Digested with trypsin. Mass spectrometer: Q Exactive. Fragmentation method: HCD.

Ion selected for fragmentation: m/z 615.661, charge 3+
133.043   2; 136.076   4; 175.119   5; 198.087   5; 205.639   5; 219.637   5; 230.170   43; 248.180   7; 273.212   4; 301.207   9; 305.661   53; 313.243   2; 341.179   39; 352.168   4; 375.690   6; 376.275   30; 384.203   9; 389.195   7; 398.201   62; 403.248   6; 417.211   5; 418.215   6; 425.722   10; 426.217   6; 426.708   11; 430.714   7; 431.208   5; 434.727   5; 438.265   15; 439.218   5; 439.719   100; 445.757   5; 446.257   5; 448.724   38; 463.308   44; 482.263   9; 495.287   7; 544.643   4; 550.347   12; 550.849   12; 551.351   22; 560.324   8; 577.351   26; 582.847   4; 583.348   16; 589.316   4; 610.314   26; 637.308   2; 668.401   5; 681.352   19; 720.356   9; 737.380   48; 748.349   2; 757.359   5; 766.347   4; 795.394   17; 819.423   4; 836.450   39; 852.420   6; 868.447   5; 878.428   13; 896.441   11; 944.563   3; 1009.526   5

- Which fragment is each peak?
  b7-H2O²⁺ 439.719; b6²⁺ 398.201; b4²⁺ 305.661; y4 737.380; y2 463.308; whole tag 230.170; y5 836.450; b5²⁺ 341.179; b7²⁺ 448.724; y1 376.275; y3 577.351; b4 610.314; b5 681.352; b6 795.394; b2 438.265; b7-H2O 878.428; b7 896.441; b1 301.207; y4-NH3 720.356; y3-NH3 560.324; b3 495.287; b6-H2O²⁺ 389.195; b8 1009.526; b2²⁺ 219.637; a7 868.447; y5-NH3 819.423; a1 273.212; imm C(cam) 133.043

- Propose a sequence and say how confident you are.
  [TMT6plex]-AHGDANTIVC[Carbamidomethyl]NSK[TMT6plex], high, 99%

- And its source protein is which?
  Galectin-1 (LGALS1, P09382), residues 52 to 64.

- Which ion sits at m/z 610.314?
  Ion b4 is the peak at m/z 610.314: the first 4 residues (AHGD), charge 1+.

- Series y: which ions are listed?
  y1, y2, y3, y4 and y5.

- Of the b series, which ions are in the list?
  b1, b2, b3, b4, b5, b6, b7 and b8.